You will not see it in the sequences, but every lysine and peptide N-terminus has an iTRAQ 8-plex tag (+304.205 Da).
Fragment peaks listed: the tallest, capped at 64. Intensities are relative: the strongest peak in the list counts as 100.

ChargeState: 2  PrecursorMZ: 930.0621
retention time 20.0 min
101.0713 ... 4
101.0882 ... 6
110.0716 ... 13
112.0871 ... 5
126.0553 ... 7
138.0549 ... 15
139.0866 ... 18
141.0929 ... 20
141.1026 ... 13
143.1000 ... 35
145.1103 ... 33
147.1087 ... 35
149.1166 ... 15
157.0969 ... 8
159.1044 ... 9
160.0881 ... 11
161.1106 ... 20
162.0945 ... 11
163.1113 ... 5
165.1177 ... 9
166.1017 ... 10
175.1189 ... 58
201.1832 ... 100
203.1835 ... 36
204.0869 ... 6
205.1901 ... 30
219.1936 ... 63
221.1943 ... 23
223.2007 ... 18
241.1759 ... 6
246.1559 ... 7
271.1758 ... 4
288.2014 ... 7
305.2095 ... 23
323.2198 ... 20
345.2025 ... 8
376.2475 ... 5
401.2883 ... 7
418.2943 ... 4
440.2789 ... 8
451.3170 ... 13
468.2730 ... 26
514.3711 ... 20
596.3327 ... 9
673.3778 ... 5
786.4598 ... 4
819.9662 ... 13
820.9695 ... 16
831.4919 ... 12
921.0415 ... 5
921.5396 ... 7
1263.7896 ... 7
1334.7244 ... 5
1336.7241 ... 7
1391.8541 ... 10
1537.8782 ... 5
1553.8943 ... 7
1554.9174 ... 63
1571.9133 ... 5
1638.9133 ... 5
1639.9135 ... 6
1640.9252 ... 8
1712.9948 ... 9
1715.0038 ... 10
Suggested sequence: YQKSTELLIR
Probability: 99%
PTMs: only the fixed ones
Precursor mass error: -2.2 ppm
Cleavages seen: 7 of 9
Measured neutral mass: 1858.110 Da
Stretches of unproven order: S4-E6
Peak annotations:
imm Q: 101.0713
imm R-17: 112.0871
y1: 175.1189
y2-17: 271.1758
y2: 288.2014
whole tag: 305.2095
y3: 401.2883
a1: 440.2789
b1: 468.2730
y4: 514.3711
b2: 596.3327
b6^2+: 673.3778
b8^2+: 786.4598
y7: 831.4919
p-18^2+: 921.0415
p-17^2+: 921.5396
y8: 1263.7896
y9: 1391.8541
b8-18: 1553.8943
b8-17: 1554.9174
b8: 1571.9133

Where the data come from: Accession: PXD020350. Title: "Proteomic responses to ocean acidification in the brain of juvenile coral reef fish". The analysed material came from Acanthochromis polyacanthus. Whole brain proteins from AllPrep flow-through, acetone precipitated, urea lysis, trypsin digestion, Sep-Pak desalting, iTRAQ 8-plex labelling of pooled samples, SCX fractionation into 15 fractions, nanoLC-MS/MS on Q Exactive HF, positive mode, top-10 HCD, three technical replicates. The sample: material: whole brain; time: juvenile, 5 weeks old; extract: protein, tryptic peptides, SCX fractionated; mixed channels: control and elevated CO2 (short-term, long-term, inter-generational) for sensitive and tolerant parental phenotypes. Digestion: trypsin. What were the spectra measured on? Q Exactive HF.